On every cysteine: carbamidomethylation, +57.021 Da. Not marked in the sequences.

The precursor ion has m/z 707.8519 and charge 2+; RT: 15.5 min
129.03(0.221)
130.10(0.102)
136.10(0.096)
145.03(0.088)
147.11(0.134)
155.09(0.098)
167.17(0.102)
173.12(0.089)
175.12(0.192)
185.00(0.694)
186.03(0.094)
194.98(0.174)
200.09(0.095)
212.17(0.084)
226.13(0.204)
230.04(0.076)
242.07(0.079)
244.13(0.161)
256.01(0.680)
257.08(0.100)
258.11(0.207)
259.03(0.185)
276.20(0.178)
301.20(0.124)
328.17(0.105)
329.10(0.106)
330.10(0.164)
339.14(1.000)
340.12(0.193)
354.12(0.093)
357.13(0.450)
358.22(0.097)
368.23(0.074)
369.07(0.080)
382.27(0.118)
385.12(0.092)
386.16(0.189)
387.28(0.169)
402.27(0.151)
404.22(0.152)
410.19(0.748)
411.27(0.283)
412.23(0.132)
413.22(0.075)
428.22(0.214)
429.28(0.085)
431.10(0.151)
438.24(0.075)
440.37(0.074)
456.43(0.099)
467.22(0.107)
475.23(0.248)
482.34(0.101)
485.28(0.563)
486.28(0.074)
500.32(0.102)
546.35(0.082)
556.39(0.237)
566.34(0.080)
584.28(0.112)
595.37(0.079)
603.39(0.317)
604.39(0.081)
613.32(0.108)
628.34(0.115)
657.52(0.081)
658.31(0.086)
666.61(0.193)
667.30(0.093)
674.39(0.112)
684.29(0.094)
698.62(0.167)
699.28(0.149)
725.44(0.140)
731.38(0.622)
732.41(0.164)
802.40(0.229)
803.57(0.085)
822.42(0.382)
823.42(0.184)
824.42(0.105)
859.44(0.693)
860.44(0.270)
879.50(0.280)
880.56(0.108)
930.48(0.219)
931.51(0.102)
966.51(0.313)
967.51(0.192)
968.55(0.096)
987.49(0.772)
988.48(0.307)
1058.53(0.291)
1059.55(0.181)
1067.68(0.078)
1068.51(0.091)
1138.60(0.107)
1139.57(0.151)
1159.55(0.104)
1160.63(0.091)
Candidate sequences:
#1 (ac)-AAATAGAGAGAGAAQEK (99%)
Elemental formula: C57H95N19O23; Mass error: +3.1 ppm; Share of listed intensity explained: 60%; Bonds covered: 15 of 16; Neutral mass: 1413.689 Da
Identified fragments: 147.11 [y1], 167.17 [b2-H2O], 185.00 [b2], 256.01 [b3], 258.11 [y2-H2O], 276.20 [y2], 339.14 [b4-H2O], 357.13 [b4], 358.22 [b4 isotope], 404.22 [y3], 410.19 [b5-H2O], 411.27 [b5-H2O isotope], 428.22 [b5], 429.28 [b5 isotope], 467.22 [b6-H2O], 475.23 [y4], 485.28 [b6], 486.28 [b6 isotope], 546.35 [y5], 556.39 [b7], 595.37 [b8-H2O], 603.39 [y6], 604.39 [y6 isotope], 613.32 [b8], 674.39 [y7], 684.29 [b9], 731.38 [y8], 732.41 [y8 isotope], 802.40 [y9], 803.57 [y9 isotope], 859.44 [y10], 860.44 [y10 isotope], 930.48 [y11], 931.51 [y11 isotope], 987.49 [y12], 988.48 [y12 isotope], 1058.53 [y13], 1059.55 [y13 isotope], 1139.57 [b15], 1159.55 [y14], 1160.63 [y14 isotope]

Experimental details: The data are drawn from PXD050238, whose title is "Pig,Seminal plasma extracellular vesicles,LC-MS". Sample source (organism): Sus scrofa domesticus. Sample details: strain: Yorkshire; material: seminal plasma extracellular vesicles; extract: ultracentrifugation-isolated vesicles, urea lysis, FASP trypsin digest. Enzymatic digestion was performed using trypsin. The fragmentation method was HCD, and the measurements were made on Orbitrap Fusion. MS2 resolution: low (0.5 m/z tolerance).